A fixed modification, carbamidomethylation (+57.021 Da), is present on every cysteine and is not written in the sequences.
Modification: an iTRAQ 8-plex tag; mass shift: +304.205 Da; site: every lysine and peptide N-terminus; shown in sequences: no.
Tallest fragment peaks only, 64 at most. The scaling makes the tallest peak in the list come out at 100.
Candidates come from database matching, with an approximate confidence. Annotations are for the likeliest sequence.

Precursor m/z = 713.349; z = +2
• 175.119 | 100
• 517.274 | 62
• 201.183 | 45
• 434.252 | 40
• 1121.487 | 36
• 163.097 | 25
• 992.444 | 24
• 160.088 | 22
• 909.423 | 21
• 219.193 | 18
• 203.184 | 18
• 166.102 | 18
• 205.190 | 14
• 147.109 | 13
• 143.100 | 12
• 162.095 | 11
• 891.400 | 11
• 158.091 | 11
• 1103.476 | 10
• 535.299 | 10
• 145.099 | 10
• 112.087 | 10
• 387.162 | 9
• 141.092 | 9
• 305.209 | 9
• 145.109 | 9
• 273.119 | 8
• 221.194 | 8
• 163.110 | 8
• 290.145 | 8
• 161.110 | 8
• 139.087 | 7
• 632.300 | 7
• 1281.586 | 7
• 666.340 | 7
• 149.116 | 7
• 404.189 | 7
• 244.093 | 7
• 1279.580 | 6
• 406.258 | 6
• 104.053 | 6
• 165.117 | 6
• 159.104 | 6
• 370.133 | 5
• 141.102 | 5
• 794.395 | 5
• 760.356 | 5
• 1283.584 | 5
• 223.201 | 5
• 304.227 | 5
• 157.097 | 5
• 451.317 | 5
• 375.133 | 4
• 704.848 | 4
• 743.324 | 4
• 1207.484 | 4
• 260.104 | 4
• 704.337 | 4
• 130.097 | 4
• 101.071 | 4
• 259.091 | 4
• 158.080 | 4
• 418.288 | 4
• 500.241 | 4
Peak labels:
ion	m/z
y1	175.12
y2	290.15
y3	404.19
y4	517.27
y5	632.30
y6	760.36
y7	891.40
y8	992.44
b1	434.25
b2	535.30
b3	666.34
b4	794.40
b5	909.42
y1-NH3	158.09
y2-NH3	273.12
y3-NH3	387.16
y4-NH3	500.24
y6-NH3	743.32
a1	406.26
parent-H2O(2+)	704.34
parent-NH3(2+)	704.85
internal-QN(deam)	244.09
internal-MQ	260.10
internal-MQN(deam)	375.13
imm. Q	101.07
imm. M	104.05
imm. R-NH3	112.09
Peptide candidates:
1) Q(deam)TMQN(deam)LNDR, probability 99%
Theoretical neutral mass: 1424.6872 Da
Observed mass: 1424.683 Da
Residues whose order the peaks leave open: none

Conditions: Source species: Microcystis aeruginosa. Experimental condition: strain: FACHB-905; material: cells; medium: BG-11 with varied phosphorus; time: 7 days; mixed conditions: phosphorus 5.4 mg/L (2 replicates), 0.054 mg/L (3 replicates), 0 mg/L (3 replicates); fraction: SCX fraction 6. Digestion was done with trypsin. Fragmentation by HCD; spectra measured on Q Exactive HF.